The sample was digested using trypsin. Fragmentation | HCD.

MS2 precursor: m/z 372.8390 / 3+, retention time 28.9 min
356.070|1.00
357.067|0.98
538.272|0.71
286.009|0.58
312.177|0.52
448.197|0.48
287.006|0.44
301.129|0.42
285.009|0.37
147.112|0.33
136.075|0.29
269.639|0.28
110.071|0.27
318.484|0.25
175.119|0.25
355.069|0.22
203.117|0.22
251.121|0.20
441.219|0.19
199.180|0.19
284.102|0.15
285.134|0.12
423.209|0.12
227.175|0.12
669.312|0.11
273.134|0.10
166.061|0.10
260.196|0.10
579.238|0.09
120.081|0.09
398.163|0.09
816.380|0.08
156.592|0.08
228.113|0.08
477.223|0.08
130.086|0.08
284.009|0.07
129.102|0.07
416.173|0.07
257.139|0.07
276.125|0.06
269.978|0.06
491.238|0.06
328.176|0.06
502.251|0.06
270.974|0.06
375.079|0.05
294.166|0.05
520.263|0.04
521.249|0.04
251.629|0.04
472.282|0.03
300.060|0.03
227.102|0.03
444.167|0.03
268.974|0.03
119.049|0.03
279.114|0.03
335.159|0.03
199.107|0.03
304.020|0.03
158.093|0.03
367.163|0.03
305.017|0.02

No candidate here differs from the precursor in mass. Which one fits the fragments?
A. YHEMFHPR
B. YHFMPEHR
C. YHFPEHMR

YHFMPEHR (B). b and y ions matched to peaks: 4 for A, 13 for B and 8 for C.

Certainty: 0.99
Peak annotations: 110.07 H immonium, 120.08 F immonium, 136.08 Y immonium, 156.59 y2^2, 158.09 y1-NH3, 175.12 y1, 269.64 y4^2, 273.13 a2, 294.17 y2-H2O, 301.13 b2, 312.18 y2, 318.48 y7^3, 335.16 y5^2, 367.16 p-NH3^3, 416.17 HFM internal, 423.21 y3-H2O, 441.22 y3, 448.20 b3, 477.22 y7^2, 520.26 y4-H2O, 521.25 y4-NH3, 538.27 y4, 579.24 b4, 669.31 y5, 816.38 y6